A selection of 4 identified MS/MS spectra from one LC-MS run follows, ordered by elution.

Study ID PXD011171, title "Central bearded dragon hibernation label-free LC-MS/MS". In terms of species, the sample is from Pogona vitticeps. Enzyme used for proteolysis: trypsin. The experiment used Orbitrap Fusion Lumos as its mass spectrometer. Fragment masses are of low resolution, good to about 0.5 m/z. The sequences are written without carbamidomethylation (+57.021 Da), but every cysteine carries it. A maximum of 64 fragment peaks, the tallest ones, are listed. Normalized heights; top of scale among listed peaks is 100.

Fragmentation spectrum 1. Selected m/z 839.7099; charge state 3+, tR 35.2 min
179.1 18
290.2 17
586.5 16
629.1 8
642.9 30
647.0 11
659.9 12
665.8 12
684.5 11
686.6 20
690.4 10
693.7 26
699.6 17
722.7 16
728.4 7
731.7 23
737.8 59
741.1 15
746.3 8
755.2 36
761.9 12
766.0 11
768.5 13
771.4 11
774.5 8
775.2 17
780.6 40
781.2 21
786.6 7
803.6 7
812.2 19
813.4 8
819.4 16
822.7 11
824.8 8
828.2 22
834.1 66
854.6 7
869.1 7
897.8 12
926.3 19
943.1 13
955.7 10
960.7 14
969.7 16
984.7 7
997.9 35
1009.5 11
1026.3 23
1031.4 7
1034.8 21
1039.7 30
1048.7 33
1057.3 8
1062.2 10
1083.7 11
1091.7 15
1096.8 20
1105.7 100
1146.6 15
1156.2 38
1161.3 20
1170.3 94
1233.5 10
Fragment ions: y1 at 179.1, y8 at 781.2, y12 at 1009.5, y14 at 1233.5, b10^2+ at 586.5, b11^2+ at 642.9, b12^2+ at 686.6, b13^2+ at 755.2, b15^2+ at 812.2, b17^2+ at 869.1, b18^2+ at 897.8, b19^2+ at 926.3, b20^2+ at 969.7, b21^2+ at 997.9, b22^2+ at 1048.7, b22^3+ at 699.6, b23^2+ at 1105.7, b23^3+ at 737.8, b24^2+ at 1170.3, b24^3+ at 780.6, b22-H2O^2+ at 1039.7, b14-H2O^2+ or b24-H2O^3+ at 774.5, parent-H2O^3+ at 834.1
Best candidate: TDRRNEQTGLLSHGGGGGGSGTNEC (confident, 99%)
Modified residues: only the fixed ones | Precursor error: +0.8 ppm | From protein: Basal cell adhesion molecule (BCAM, A0ABM5ETE6) | Organism: Pogona vitticeps

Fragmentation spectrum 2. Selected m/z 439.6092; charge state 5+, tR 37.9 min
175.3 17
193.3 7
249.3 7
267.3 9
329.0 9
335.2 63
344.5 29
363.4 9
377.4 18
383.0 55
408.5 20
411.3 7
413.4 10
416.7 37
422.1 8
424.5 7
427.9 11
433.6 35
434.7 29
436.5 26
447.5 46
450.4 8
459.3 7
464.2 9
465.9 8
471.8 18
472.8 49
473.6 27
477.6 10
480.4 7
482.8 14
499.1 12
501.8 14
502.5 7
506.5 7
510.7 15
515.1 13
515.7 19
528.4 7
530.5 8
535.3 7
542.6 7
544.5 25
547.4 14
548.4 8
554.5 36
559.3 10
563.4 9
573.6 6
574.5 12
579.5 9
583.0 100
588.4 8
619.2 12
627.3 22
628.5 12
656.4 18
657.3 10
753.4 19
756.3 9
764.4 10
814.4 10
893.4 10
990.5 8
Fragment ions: y1 at 175.3, y3 at 459.3, y4 at 588.4, y7^2+ at 472.8, y8^2+ at 554.5, y9^2+ at 583.0, b6 at 764.4, b7 at 893.4, b7^2+ at 447.5, b8^2+ at 515.7, b8^3+ at 344.5, b9^2+ at 544.5, b9^3+ at 363.4, b14^3+ at 579.5, y6-NH3 at 814.4, b6^2+ or y9-H2O^3+ at 383.0
Best candidate: HEERPDEHGYISREFHR (confident, 99%)
Modified residues: none | Precursor error: -0.2 ppm | From protein: Heat shock protein beta-6 (HSPB6, A0A6J0VBQ9) | Organism: Pogona vitticeps

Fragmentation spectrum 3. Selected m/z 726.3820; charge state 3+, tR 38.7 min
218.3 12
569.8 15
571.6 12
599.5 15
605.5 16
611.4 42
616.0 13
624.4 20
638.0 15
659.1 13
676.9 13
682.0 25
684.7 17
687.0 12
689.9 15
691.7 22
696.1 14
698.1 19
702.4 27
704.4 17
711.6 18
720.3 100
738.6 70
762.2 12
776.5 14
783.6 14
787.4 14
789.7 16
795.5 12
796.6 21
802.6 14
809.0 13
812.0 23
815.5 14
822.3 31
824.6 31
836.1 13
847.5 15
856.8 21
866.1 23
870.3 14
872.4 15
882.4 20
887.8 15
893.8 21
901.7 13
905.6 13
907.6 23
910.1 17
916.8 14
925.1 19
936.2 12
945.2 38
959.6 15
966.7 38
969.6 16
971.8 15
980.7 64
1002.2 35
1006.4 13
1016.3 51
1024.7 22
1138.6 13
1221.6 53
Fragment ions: y2 at 218.3, y7 at 605.5, y8 at 702.4, y9 at 815.5, y14^2+ at 689.9, y16^2+ at 796.6, y17^2+ at 824.6, y18^2+ at 882.4, b8 at 870.3, b12^2+ at 682.0, b13^2+ at 738.6, b15^2+ at 822.3, b16^2+ at 866.1, b17^2+ at 916.8, b17^3+ at 611.4, b18^2+ at 945.2, b19^2+ at 980.7, b20^2+ at 1016.3, b17-H2O^2+ at 907.6, b14^2+ or y16-H2O^2+ at 787.4, parent-H2O^3+ at 720.3
Best candidate: AWRDGRGAHQNIIPASTGAAK (confident, 99%)
Modified residues: none | Precursor error: -0.4 ppm | From protein: Glyceraldehyde-3-phosphate dehydrogenase (GAPDHS, A0A6J0V3V3) | Organism: Pogona vitticeps

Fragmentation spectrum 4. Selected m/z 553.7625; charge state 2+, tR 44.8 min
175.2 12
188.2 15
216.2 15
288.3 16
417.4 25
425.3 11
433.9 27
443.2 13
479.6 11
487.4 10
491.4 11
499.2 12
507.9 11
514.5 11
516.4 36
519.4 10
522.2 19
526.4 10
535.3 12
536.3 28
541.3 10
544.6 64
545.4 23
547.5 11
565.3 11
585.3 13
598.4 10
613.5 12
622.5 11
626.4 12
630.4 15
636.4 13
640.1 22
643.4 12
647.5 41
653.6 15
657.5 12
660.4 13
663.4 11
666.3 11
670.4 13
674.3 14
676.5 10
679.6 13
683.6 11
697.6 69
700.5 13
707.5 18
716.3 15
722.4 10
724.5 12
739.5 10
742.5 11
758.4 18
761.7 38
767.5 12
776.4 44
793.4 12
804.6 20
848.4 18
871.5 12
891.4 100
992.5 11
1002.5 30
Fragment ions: y1 at 175.2, y2 at 288.3, y3 at 417.4, y4 at 516.4, y5 at 647.5, y6 at 776.4, y7 at 891.4, y8 at 992.5, b2 at 216.2, y5-NH3 at 630.4, y6-H2O at 758.4, b4-NH3 at 443.2, a2 at 188.2, parent-H2O^2+ at 544.6
Best candidate: NTDEMVELR (confident, 99%)
Modified residues: none | Precursor error: +2.8 ppm | From protein: Heterogeneous nuclear ribonucleoprotein K (HNRNPK, A0A6J0VAE7) | Organism: Pogona vitticeps